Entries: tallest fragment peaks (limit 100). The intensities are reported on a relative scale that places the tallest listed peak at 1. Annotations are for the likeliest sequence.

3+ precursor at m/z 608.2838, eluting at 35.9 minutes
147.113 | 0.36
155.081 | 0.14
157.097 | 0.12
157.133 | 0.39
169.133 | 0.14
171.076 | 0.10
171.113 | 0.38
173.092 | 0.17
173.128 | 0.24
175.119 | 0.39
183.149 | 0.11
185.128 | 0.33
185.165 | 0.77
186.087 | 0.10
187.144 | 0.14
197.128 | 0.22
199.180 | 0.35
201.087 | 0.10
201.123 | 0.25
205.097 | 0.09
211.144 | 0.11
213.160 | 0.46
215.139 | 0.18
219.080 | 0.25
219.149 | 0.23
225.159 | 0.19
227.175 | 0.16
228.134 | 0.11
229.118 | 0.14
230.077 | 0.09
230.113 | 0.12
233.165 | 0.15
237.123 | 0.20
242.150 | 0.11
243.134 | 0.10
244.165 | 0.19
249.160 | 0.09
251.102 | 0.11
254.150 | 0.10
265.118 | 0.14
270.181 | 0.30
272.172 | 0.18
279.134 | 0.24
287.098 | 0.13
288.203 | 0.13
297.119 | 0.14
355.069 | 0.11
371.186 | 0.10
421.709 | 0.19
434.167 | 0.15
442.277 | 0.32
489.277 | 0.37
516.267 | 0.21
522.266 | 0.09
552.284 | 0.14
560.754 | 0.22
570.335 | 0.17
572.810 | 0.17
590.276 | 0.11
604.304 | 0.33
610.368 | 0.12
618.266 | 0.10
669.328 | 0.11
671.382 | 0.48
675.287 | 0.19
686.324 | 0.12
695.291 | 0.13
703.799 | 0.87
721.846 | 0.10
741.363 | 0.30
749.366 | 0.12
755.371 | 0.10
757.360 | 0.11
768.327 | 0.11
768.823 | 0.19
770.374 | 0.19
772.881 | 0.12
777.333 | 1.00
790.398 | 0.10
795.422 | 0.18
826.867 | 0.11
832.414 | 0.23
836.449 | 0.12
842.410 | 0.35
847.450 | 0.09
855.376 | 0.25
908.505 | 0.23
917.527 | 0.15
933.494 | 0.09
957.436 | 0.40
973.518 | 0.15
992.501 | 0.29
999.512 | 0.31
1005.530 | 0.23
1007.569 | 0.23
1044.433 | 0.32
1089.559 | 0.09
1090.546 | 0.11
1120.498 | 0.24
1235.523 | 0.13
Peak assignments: 175.119 is y1; 489.277 is y5; 604.304 is y6; 741.363 is y7; 371.186 is y7^2; 842.410 is y8; 421.709 is y8^2; 957.436 is y9; 1120.498 is y10; 560.754 is y10^2; 1235.523 is y11; 618.266 is y11^2; 675.287 is y12^2; 703.799 is y13^2; 777.333 is y14^2; 826.867 is y15^2; 855.376 is y16^2; 171.113 is b2; 270.181 is b3; 695.291 is y13-NH3^2; 768.327 is y14-H2O^2; 768.823 is y14-NH3^2; 287.098 is internal GND; 434.167 is internal FGND
Peptide candidates: {"LGVFGNDYDTHDGTGVR": "99%"}
Modifications: none
Formula: C78H115N23O28
Precursor error: +0.8 ppm
Measured neutral mass: 1821.830 Da
Stretches of unproven order: G13-V16

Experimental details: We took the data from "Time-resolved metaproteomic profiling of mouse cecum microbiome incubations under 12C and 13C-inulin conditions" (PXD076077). The protease used was trypsin. Instrument and fragmentation method: Orbitrap Fusion, HCD.